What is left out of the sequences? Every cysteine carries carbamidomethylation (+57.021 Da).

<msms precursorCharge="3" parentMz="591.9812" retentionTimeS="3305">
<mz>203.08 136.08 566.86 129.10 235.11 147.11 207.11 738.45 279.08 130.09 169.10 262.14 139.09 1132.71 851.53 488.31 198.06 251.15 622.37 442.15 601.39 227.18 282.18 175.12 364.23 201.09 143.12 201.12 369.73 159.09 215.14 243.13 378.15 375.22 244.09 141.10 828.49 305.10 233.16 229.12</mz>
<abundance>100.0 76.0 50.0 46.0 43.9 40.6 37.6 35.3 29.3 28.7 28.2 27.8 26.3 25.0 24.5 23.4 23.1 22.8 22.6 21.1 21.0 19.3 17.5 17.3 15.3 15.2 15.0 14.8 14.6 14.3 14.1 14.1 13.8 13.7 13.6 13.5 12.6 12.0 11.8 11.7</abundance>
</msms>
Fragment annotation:
mz,ion
147.11,y1 +K
262.14,y2 +D
375.22,y3 +L
488.31,y4 +L
601.39,y5 +L
738.45,y6 +H
369.73,y6(2+)
851.53,y7 +L
1132.71,y10 +PAI
566.86,y10(2+)
279.08,b2 +M(+15.99)M
442.15,b3 +Y
129.10,y1-H2O
130.09,y1-NH3
622.37,y11-H2O(2+)
378.15,b3-CH4SO
141.10,int. PA-CO
169.10,int. PA
201.09,int. AE
201.12,int. LD-CO
207.11,int. YA-CO
227.18,int. IL
229.12,int. LD
235.11,int. YA
251.15,int. LH
282.18,int. PAI
364.23,int. ILH
136.08,imm. Y
Putative IDs:
* M(+15.99)MYAEPAILHLLLDK (possible)
* MM(+15.99)YAEPAILHLLLDK (possible)
Taxon: Aliivibrio salmonicida
Measured neutral mass: 1772.922 Da

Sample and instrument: The sample was sourced from Aliivibrio salmonicida LFI1238. Experimental condition: strain: LFI1238; medium: minimal medium with 1% beta-chitin as sole carbon source; time: mid-exponential phase. The protease used was trypsin. Acquisition: HCD on Q Exactive.